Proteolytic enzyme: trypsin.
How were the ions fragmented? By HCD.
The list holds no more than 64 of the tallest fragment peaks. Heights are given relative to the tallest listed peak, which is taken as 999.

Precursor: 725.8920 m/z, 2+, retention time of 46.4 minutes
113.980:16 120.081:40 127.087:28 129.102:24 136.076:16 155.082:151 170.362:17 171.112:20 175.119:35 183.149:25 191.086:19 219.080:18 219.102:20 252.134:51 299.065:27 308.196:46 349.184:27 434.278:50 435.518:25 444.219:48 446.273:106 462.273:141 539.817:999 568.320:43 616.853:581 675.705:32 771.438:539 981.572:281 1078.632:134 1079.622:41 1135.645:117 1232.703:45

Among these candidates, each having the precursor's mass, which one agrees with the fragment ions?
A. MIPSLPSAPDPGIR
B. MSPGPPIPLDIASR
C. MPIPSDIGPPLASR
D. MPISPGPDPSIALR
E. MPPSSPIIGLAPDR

MSPGPPIPLDIASR, candidate B. Ion types: b and y; matched: 1 for A, 10 for B, 2 for C, 2 for D and 1 for E.

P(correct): 99%
Ions assigned:
- 127.087: int PG-CO
- 155.082: int PG
- 175.119: y1
- 191.086: a2
- 219.080: b2
- 252.134: int PGP
- 308.196: int PPI
- 446.273: y4
- 462.273: int PGPPI
- 539.817: y10(2+)
- 616.853: y12(2+)
- 771.438: y7
- 981.572: y9
- 1078.632: y10
- 1135.645: y11
- 1232.703: y12